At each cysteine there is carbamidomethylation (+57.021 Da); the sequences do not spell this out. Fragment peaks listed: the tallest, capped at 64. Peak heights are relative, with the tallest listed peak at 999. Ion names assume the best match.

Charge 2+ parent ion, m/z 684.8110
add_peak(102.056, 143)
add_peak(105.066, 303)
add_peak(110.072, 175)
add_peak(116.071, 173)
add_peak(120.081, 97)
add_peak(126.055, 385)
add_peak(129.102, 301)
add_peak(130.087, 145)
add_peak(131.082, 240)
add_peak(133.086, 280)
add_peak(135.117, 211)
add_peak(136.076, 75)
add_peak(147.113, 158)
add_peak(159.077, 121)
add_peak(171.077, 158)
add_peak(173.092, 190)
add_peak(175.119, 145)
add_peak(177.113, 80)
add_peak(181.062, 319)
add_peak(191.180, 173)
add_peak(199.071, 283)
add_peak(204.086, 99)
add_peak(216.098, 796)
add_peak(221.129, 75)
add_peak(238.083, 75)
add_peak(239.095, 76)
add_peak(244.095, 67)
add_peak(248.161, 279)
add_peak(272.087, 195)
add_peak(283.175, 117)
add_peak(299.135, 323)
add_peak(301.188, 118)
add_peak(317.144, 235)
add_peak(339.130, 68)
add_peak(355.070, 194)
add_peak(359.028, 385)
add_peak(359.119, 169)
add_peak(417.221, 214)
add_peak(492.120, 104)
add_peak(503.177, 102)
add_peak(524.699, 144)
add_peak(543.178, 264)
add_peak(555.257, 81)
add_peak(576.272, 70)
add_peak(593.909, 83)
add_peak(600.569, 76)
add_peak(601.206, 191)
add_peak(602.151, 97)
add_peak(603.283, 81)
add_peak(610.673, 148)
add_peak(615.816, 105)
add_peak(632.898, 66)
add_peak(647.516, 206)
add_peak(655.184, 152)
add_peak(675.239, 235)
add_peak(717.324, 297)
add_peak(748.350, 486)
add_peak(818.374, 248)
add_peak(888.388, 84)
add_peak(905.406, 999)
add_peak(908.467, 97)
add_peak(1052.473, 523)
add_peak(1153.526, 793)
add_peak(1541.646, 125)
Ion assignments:
120.081 Imm-F
175.119 y1
199.071 b2-17
216.098 b2
299.135 b3-18
317.144 b3
417.221 y3
603.283 y5
717.324 y6
818.374 y7
888.388 y8-17
905.406 y8
1052.473 y9
1153.526 y10
Best hit: SQTFSTNADNQR 0.99
Modified residues: none; Formula: C54H85N19O23; Calculated mass: 1367.6066 Da; Error: +0.6 ppm; Cleavages seen: 8 of 11; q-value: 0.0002; From protein: Heat shock 70 kDa protein, putative (Tb07.29K4.620, Q57VR7); Protein positions: 425-436; Measured neutral mass: 1367.607 Da

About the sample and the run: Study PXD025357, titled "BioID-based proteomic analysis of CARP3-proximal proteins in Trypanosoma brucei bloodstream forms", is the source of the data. Sampled organism(s): Trypanosoma brucei. Sample details: material: cells; time: bloodstream form. Digestion enzyme: trypsin. Measured on Q Exactive. Fragment m/z values are singly charged equivalents where a charge could be assigned, and as recorded otherwise.